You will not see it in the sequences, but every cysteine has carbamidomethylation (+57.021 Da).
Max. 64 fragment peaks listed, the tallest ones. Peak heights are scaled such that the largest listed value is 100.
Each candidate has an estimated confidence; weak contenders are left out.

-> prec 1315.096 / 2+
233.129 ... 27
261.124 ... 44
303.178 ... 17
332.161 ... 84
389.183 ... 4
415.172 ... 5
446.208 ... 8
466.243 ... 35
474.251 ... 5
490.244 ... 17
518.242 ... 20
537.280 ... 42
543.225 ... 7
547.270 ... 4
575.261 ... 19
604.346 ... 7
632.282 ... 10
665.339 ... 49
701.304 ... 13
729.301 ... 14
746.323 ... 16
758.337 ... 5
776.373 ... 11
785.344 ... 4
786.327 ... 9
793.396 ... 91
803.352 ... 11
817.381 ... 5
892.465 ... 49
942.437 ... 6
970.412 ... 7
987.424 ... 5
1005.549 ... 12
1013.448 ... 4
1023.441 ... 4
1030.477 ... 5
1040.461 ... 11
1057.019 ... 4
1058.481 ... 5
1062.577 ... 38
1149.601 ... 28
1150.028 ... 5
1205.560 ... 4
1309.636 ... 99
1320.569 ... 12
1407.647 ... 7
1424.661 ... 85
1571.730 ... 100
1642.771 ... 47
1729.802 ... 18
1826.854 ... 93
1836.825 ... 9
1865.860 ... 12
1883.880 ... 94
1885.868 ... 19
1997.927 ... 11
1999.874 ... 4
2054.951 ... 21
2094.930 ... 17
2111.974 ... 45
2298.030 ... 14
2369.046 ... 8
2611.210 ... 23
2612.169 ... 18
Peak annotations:
303.178 → y2 +QR
466.243 → y3 +Y
537.280 → y4 +A
665.339 → y5 +Q
793.396 → y6 +Q
892.465 → y7 +V
1005.549 → y8 +L
1062.577 → y9 +G
1149.601 → y10 +S
1309.636 → y11 +C
1424.661 → y12 +D
1571.730 → y13 +F
1642.771 → y14 +A
1729.802 → y15 +S
1826.854 → y16 +P
1883.880 → y17 +G
942.437 → y17++
1997.927 → y18 +N
2054.951 → y19 +G
2111.974 → y20 +G
2298.030 → y21 +W
261.124 → b2 +PY
332.161 → b3 +A
518.242 → b4 +W
575.261 → b5 +G
632.282 → b6 +G
746.323 → b7 +N
803.352 → b8 +G
987.424 → b10 +PS
1058.481 → b11 +A
1320.569 → b13 +FD
1836.825 → b18
776.373 → y6-NH3
1407.647 → y12-NH3
1865.860 → y17-H2O
2094.930 → y20-NH3
729.301 → b7-NH3
785.344 → b8-H2O
786.327 → b8-NH3
970.412 → b10-NH3
1040.461 → b11-H2O
233.129 → a2
490.244 → a4
547.270 → a5
1030.477 → a11
415.172 → internal WGGN
Peptide: PYAWGGNGPSAFDCSGLVQQAYQR (firm, 98%)
Modified residues: only the fixed ones
Formula: C116H165N33O36S
Share of listed intensity explained: 90%
Bonds covered: 21 of 23
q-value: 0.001
Species: Streptomyces rimosus
Measured neutral mass: 2628.177 Da
Stretches of unproven order: P1-Y2, Q23-R24

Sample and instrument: Biological source: Streptomyces rimosus subsp. rimosus. Glass-bead lysis in ammonium bicarbonate, trifluoroethanol, DTT/iodoacetamide, trypsin digestion, SepPak cleanup; nanoLC C18 67 min gradient on Q Exactive Plus, data-dependent top 10 HCD; MaxQuant label-free quantification. Experimental condition: material: cells. Protease for the digest: trypsin. Note that fragments of known charge are reported as if singly charged.